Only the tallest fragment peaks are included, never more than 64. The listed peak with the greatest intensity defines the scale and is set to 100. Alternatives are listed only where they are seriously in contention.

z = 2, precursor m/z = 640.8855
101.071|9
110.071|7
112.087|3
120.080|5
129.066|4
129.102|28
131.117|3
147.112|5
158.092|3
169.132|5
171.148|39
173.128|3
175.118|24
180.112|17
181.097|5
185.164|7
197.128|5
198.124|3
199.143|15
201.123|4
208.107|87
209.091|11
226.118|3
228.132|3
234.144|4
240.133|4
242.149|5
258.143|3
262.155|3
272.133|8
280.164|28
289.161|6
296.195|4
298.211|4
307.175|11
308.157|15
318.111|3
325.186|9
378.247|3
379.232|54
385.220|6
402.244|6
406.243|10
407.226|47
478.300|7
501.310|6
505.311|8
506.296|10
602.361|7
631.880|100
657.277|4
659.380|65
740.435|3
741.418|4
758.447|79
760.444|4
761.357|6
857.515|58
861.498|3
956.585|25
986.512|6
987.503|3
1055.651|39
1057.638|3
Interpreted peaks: 101.071 a1+; 112.087 imm(R-NH3); 158.092 y1-NH3+; 169.132 internal-PV-CO; 171.148 internal-VV-CO; 173.128 internal-TV-CO; 175.118 y1+; 197.128 internal-PV; 198.124 a2+; 199.143 internal-VV; 201.123 internal-TV; 208.107 b2-H2O+; 209.091 b2-NH3+; 226.118 b2+; 228.132 internal-LN; 240.133 internal-VGT-H2O; 258.143 internal-VGT; 272.133 y2-NH3+; 289.161 y2+; 296.195 internal-PVV; 298.211 internal-VVV; 307.175 b3-H2O+; 308.157 b3-NH3+; 325.186 b3+; 385.220 y3-NH3+; 402.244 y3+; 406.243 b4-H2O+; 407.226 b4-NH3+; 501.310 y4+; 505.311 b5-H2O+; 506.296 b5-NH3+; 602.361 y5+; 631.880 precursor-H2O++; 659.380 y6+; 740.435 y7-H2O+; 741.418 y7-NH3+; 758.447 y7+; 857.515 y8+; 956.585 y9+; 1055.651 y10+
Possible sequences:
1. QPVVVVGTVLNR: 0.99
Mods: none; Formula: C57H101N17O16; Calculated monoisotopic mass: 1279.7612 Da; Explained intensity: 78%; Cleavages seen: 10 of 11; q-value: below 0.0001; Neutral mass: 1279.756 Da; Stretches of unproven order: Q1-P2

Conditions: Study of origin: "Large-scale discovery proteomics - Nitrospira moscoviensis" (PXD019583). The biological material was derived from Nitrospira moscoviensis. Recorded for this sample: run type: fraction series; strain: M-1; genome: NZ_CP011801.1; material: cells; medium: NOB mineral salts medium with nitrite; setting: membrane bioreactor, steady state; extract: soluble protein fraction, high pH reversed-phase fractionated; fraction: high pH fraction 6. Protease used: trypsin. Data were collected on Q Exactive.